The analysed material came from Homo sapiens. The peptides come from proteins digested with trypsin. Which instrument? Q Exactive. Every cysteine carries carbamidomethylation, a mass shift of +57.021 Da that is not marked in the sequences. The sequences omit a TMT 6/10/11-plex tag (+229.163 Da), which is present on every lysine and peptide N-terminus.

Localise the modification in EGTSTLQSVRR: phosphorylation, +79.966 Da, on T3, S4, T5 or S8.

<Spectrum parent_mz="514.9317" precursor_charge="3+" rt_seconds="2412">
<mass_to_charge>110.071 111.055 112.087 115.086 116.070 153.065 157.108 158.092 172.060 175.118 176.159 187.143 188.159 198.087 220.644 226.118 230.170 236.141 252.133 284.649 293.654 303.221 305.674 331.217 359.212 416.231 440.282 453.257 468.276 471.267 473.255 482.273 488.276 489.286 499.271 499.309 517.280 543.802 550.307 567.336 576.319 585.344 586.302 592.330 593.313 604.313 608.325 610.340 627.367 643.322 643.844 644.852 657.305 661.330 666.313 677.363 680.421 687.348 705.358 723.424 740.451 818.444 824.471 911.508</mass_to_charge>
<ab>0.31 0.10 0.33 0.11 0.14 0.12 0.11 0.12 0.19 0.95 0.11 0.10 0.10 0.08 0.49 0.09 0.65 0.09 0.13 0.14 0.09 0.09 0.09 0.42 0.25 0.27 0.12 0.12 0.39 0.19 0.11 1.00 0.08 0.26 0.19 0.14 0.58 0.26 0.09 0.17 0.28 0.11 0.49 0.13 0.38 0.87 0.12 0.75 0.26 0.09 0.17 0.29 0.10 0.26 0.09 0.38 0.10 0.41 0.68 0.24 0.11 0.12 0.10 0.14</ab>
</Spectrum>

Looking at b(5) at 705.358 and b(6) at 818.444, the match is with S8, not with T5. The signal assigned to b(4) at 604.313, b(5) at 705.358 and b(6) at 818.444 is compatible with S8 and not with S4. S8 accounts for b(3) at 517.280, b(4) at 604.313 and b(5) at 705.358, which T3 cannot do. The modified site is S8, giving EGTSTLQS[+79.9663]VRR.

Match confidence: very high
Assigned peaks:
- precursor-H3PO4^3, 482.273
- y(1), 175.118
- b(4), 604.313
- b(5), 705.358
- whole tag, 230.170
- b(3), 517.280
- b(4)-H2O, 586.302
- y(2), 331.217
- b(5)-H2O, 687.348
- a(5), 677.363
- Imm-R-NH3, 112.087
- a(4), 576.319
- b(2), 416.231
- y(5)-H3PO4, 627.367
- y(10)-H3PO4^2, 543.802
- a(3), 489.286
- b(1), 359.212
- b(3)-H2O, 499.271
- y(4)-H3PO4, 499.309
- y(1)-NH3, 158.092
- b(6), 818.444
- y(6)-H3PO4, 740.451
- y(1)-H2O, 157.108